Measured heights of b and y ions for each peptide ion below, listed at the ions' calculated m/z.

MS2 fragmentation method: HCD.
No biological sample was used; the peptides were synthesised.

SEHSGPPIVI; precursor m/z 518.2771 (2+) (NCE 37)
132.102	61	y1
231.170	65	y2
298.127	56	b6(2+)
346.654	59	b7(2+)
354.141	35	b3
441.173	34	b4
498.194	69	b5
595.247	83	b6
692.300	27	b7
805.384	100	b8
904.452	13	b9

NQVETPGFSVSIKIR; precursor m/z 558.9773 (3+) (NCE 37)
175.119	23	y1
243.109	59	b2
288.203	9	y2
308.711	7	y5(2+)
342.177	14	b3
401.761	6	y7(2+)
416.298	21	y3
475.295	12	y8(2+)
503.806	13	y9(2+)
529.382	18	y4
552.332	100	y10(2+)
572.267	3	b5
602.856	14	y11(2+)
616.414	79	y5
715.482	32	y6
726.342	2	b7
802.515	65	y7
949.583	23	y8
1006.604	41	y9
1103.657	41	y10
1204.705	4	y11

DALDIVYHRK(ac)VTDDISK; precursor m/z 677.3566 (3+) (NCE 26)
147.113	18	y1
187.071	17	b2
234.145	12	y2
300.155	15	b3
347.229	11	y3
415.182	21	b4
462.256	4	y4
552.306	14	y9(2+)
620.836	14	y10(2+)
627.335	5	b6
676.870	99	b11(2+)
702.367	28	y11(2+)
751.902	47	y12(2+)
808.444	35	y13(2+)
842.420	29	b14(2+)
865.957	100	y14(2+)
922.499	37	y15(2+)
942.479	16	b16(2+)

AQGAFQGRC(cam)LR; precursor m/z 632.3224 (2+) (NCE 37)
175.119	97	y1
200.103	82	b2
257.124	100	b3
288.203	17	y2
328.162	25	b4
331.182	8	y5(2+)
395.211	6	y6(2+)
448.234	26	y3
468.745	9	y7(2+)
475.230	8	b5
504.264	14	y8(2+)
532.775	29	y9(2+)
596.804	26	y10(2+)
661.356	8	y5
789.415	6	y6
816.411	11	b8
936.483	6	y7
976.442	12	b9
1007.520	3	y8
1064.542	15	y9
1089.526	12	b10

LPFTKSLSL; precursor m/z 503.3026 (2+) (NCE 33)
132.102	12	y1
211.144	11	b2
219.134	21	y2
337.697	2	b6(2+)
358.213	6	b3
398.234	2	y7(2+)
419.250	1	y4
437.755	19	b8(2+)
446.761	100	y8(2+)
459.260	2	b4
547.345	12	y5
587.355	1	b5
648.393	38	y6
674.387	11	b6
787.471	2	b7
795.461	43	y7
874.503	4	b8
892.514	17	y8

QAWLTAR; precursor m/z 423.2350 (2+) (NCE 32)
175.119	26	y1
200.103	9	b2
246.156	15	y2
347.204	77	y3
386.182	4	b3
460.288	80	y4
646.367	100	y5
717.404	18	y6

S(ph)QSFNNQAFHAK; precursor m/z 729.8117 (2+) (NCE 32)
147.113	22	y1
218.150	60	y2
296.064	25	b2
355.209	95	y3
383.096	15	b3
465.233	8	y8(2+)
502.277	55	y4
538.767	11	y9(2+)
573.314	62	y5
582.283	15	y10(2+)
701.373	27	y6
815.416	58	y7
929.459	100	y8
1076.527	79	y9
1163.559	57	y10
1241.474	2	b10